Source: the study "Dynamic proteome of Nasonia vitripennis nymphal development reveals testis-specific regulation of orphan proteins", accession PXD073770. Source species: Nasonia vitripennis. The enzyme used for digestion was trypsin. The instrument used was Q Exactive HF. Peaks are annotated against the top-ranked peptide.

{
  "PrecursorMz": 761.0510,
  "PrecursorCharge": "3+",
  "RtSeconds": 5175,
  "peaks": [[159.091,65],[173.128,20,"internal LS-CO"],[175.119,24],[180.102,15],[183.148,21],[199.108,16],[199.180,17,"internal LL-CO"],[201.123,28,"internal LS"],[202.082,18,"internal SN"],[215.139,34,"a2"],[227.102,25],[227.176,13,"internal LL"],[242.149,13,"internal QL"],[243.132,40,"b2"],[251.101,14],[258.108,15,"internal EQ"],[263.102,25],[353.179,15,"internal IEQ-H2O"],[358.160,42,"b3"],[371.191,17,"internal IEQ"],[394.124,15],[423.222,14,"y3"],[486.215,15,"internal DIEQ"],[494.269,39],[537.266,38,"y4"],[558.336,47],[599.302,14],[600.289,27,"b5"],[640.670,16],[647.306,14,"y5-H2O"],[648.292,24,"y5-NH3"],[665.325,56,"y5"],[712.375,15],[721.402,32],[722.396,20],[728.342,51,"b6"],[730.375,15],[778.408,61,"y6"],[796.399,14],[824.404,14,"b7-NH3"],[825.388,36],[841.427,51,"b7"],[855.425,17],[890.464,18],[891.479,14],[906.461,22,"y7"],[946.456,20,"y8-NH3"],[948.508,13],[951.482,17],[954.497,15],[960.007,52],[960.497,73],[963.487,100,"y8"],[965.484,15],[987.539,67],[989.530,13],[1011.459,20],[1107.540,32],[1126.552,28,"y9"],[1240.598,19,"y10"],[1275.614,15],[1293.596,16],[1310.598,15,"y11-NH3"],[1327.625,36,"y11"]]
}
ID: IEDIEQLLSNYGQIQNFEK 0.99
Formula: C101H157N25O35 | Precursor error: +1.7 ppm | Matched intensity: 50% | Neutral mass: 2280.131 Da | Order not fixed by the main ion series: I1-E2, I4-E5, F17-K19